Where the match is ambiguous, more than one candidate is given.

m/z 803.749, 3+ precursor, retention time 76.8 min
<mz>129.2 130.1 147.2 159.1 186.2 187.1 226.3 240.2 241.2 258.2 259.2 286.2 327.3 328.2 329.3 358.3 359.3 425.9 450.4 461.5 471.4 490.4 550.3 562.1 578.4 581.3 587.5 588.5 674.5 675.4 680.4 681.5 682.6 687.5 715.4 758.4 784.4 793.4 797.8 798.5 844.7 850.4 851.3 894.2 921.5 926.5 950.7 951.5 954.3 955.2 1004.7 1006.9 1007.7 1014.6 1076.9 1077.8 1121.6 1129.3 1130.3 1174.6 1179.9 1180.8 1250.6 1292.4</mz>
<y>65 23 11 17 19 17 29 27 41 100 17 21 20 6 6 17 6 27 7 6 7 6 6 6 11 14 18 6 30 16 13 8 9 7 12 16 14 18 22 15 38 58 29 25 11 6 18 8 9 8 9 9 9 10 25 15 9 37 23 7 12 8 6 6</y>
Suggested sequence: EKGSTLDLSDLEAEKLVMFQR [0.99]
Bond coverage: 12 of 20 | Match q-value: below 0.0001
Explained peaks: 240.2 b2-H2O | 241.2 b2-NH3 | 258.2 b2 | 286.2 y2-NH3 | 450.4 y3 | 461.5 y7 2+ | 581.3 y4 | 680.4 y5 | 682.6 y11 2+ | 793.4 y6 | 797.8 parent-H2O 3+ | 844.7 b8 | 921.5 y7 | 954.3 y16 2+ | 1004.7 y17 2+ | 1076.9 y19 2+ | 1121.6 y9 | 1250.6 y10

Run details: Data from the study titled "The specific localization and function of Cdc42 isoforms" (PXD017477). The sample comes from Homo sapiens. Recorded for this sample: strain: HEK; material: cell lysate; extract: GFP-Trap immunoprecipitation, on-bead trypsin/LysC digest; time: 2 days after transfection. Digestion enzyme: trypsin. Note that the data were acquired on Orbitrap Fusion with HCD fragmentation. The fragment scans are low resolution (about ±0.5 m/z).